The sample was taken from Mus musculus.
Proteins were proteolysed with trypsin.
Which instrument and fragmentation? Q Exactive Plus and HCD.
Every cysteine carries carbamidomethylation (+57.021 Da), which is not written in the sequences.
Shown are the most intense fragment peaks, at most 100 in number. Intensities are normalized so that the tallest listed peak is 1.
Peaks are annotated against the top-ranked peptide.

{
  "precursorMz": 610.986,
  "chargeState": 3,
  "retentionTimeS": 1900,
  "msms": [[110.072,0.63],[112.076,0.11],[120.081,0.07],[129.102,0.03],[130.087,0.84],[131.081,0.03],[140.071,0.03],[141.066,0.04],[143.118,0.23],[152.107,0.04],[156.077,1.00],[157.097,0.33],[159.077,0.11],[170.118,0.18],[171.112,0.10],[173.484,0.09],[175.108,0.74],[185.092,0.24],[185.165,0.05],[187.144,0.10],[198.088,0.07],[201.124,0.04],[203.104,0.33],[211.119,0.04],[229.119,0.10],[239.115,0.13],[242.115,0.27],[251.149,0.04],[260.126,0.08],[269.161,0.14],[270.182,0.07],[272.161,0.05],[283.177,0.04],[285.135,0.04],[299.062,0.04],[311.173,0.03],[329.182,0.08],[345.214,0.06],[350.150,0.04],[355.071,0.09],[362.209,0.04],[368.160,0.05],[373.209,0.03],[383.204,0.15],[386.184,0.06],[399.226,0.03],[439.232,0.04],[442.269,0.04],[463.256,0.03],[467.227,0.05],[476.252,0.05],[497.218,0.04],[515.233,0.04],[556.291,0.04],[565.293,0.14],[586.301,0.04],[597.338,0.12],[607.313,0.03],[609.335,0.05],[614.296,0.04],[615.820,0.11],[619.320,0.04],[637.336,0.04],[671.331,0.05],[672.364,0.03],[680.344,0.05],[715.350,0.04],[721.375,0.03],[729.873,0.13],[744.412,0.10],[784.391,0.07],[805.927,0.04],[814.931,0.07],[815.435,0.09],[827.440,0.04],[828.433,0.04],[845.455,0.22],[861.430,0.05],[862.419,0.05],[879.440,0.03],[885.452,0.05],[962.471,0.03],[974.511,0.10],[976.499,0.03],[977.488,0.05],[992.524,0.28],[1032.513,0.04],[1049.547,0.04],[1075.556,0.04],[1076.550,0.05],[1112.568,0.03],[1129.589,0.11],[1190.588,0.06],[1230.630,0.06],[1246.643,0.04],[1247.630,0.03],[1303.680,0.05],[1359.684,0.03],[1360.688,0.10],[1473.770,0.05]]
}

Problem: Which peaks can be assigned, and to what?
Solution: y_1 +H at 156.077, y_2 +L at 269.161, y_3 +N at 383.204, y_4 +K[hydroxyisobutyryl] at 597.338, y_5 +F at 744.412, y_6 +T at 845.455, y_7 +F at 992.524, y_8 +H at 1129.589, y_8^2+ at 565.293, y_9 +T at 1230.630, y_9^2+ at 615.820, y_10 +E at 1359.684, y_10^2+ at 680.344, y_11^2+ +V at 729.873, y_13^2+ +GI at 814.931, b_2 +TT at 203.104, b_3 +G at 260.126, b_4 +I at 373.209, y_2-H2O at 251.149, y_6-H2O at 827.440, y_6-NH3 at 828.433, y_7-H2O at 974.511, y_8-NH3 at 1112.568, y_8-H2O^2+ at 556.291, y_9-NH3^2+ at 607.313, y_10-H2O^2+ at 671.331, y_13-H2O^2+ at 805.927, b_2-H2O at 185.092, b_3-H2O at 242.115, a_2 at 175.108, a_4 at 345.214, TG-CO internal at 131.081, TG-H2O internal at 141.066, GI-CO internal at 143.118, TG internal at 159.077, GI internal at 171.112, VE-CO internal at 201.124, TH-CO internal at 211.119, VE internal at 229.119, TH internal at 239.115, GIV internal at 270.182, TGI internal at 272.161, HF internal at 285.135, K[hydroxyisobutyryl]N internal at 329.182, ETH-H2O internal at 350.150, FK[hydroxyisobutyryl] internal at 362.209, ETH internal at 368.160, THF internal at 386.184, GIVE internal at 399.226, K[hydroxyisobutyryl]NL internal at 442.269, TFK[hydroxyisobutyryl] internal at 463.256, VETH internal at 467.227, FK[hydroxyisobutyryl]N internal at 476.252, imm. H at 110.072, imm. F at 120.081, y_13^2+ 13C at 815.435

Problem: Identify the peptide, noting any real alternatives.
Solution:
  TTGIVETHFTFK[hydroxyisobutyryl]NLH (0.90)

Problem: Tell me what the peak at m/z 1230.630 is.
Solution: m/z 1230.630 is assigned as y_9, that is, the last 9 residues (THFTFKNLH), charge 1+.